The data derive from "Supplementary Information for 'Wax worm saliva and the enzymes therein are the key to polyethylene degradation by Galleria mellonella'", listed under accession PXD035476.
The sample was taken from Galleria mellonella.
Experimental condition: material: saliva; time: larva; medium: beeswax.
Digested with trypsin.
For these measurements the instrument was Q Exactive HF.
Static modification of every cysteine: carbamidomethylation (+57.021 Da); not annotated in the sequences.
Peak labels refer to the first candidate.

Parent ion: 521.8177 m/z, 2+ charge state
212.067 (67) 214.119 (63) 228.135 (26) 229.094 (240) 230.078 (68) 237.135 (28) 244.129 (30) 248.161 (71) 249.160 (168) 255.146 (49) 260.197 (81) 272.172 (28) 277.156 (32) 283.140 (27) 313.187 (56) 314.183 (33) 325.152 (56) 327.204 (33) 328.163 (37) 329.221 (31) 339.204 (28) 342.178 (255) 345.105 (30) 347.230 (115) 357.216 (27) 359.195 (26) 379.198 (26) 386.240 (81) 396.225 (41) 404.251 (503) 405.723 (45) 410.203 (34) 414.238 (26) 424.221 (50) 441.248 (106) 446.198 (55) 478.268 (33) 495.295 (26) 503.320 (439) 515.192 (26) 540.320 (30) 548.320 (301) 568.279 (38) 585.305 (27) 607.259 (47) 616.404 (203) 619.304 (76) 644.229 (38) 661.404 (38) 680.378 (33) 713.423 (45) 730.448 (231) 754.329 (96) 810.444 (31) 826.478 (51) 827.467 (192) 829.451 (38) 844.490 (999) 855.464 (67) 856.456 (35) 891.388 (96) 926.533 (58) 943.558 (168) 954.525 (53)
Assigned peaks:
y2 260.197
y3 347.230
y4 404.251
y5 503.320
y6 616.404
y7 730.448
y8 844.490
y9 943.558
b3 313.187
b5 540.320
y3-H2O 329.221
y4-H2O 386.240
y7-NH3 713.423
y7-NH3^2 357.216
y8-H2O 826.478
y8-NH3 827.467
y8-NH3^2 414.238
y9-NH3 926.533
b4-NH3 410.203
internal VN 214.119
internal NL 228.135
internal NN 229.094
internal VGS 244.129
internal NLV 327.204
internal VNN 328.163
internal NNL 342.178
internal VNNL 441.248
Likeliest peptide: VVNNLVGSLK (confidence 99%)
Modifications: none; Chemical formula: C46H83N13O14; Calculated mass: 1041.6182 Da; Mass error: +2.5 ppm; Intensity explained: 67%; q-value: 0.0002; Source protein: Catalase (LOC113521268, A0A6J1X0T9); Location: 459-468; Organism: Galleria mellonella; Precursor neutral mass: 1041.621 Da; Order not fixed by the main ion series: L9-K10